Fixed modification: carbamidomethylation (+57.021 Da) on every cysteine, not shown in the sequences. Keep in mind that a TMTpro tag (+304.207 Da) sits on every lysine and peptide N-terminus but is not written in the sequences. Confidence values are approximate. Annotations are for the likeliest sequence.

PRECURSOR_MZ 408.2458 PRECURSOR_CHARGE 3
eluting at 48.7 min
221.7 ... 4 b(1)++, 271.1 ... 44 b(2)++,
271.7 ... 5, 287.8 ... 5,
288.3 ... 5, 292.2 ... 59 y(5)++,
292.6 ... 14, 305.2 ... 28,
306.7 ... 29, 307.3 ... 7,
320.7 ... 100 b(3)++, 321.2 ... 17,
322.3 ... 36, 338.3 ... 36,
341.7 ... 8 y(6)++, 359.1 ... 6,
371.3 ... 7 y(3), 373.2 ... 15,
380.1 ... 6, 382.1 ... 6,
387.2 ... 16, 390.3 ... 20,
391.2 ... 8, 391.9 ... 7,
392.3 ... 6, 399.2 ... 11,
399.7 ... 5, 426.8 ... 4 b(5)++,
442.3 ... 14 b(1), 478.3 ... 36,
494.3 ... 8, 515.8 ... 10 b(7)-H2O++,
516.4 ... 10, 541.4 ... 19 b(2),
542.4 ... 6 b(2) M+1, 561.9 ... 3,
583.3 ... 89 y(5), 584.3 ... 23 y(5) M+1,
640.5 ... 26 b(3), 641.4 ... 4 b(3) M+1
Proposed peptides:
  HVVPDVPR (probable)
PTMs: only the fixed ones | Molecular formula: C49[13C]7H92N14[15N]2O14 | Matched intensity: 55% | Bonds covered: 4 of 7 | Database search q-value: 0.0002 | Protein: 3-ketoacyl-CoA thiolase, Acetyl-CoA acetyltransferase (KY5_4612, A0A291QCX1)

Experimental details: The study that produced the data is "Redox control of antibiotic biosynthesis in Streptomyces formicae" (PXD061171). organism=Streptomyces formicae. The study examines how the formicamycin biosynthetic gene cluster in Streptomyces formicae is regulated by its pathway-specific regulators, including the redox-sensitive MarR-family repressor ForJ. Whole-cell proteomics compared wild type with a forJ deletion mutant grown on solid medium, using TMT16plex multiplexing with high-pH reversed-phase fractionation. Recorded for this sample: material: whole-cell biomass; medium: SFM agar; time: 5 days growth. The digest was prepared with trypsin. Data were collected with CID fragmentation on Orbitrap Eclipse. Expect fragment mass errors of up to 0.5 m/z.